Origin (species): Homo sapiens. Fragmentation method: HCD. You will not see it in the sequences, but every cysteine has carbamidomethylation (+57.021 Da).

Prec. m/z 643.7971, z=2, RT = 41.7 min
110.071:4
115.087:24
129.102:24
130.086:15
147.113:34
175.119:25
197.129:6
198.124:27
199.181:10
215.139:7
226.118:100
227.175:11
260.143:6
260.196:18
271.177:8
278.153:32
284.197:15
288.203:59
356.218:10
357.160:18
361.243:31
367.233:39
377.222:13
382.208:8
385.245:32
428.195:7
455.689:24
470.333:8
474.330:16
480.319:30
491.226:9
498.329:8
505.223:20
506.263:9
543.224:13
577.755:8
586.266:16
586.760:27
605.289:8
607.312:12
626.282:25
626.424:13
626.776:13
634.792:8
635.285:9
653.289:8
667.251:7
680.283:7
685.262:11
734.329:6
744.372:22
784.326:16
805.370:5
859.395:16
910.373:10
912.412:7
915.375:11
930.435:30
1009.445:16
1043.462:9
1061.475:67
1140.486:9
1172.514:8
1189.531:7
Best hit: PQMADHTEVMK
Reliability: 99%
Other contenders: none close
Mods: none
Calculated mass: 1285.5795 Da
Precursor error: +0.1 ppm
Intensity explained: 55%
Bonds covered: 10 of 10
Precursor neutral mass: 1285.580 Da
Order not fixed by the main ion series: none
Ions assigned: 226.118 b2, 1061.475 y9, 147.113 y1, 278.153 y2, 930.435 y8, 586.760 y10-NH3++, 198.124 a2, 129.102 y1-H2O, 455.689 b8++, 744.372 y6, 505.223 b9++, 357.160 b3, 1009.445 b9, 859.395 y7, 586.266 y10-H2O++, 130.086 y1-NH3, 543.224 b5, 377.222 y3, 607.312 y5, 910.373 b8, 635.285 prec-NH3++, 506.263 y4, 1140.486 b10, 1043.462 y9-H2O, 634.792 prec-H2O++, 1172.514 y10-NH3, 1189.531 y10, 428.195 b4, 680.283 b6, 260.143 y2-H2O, 110.071 immonium H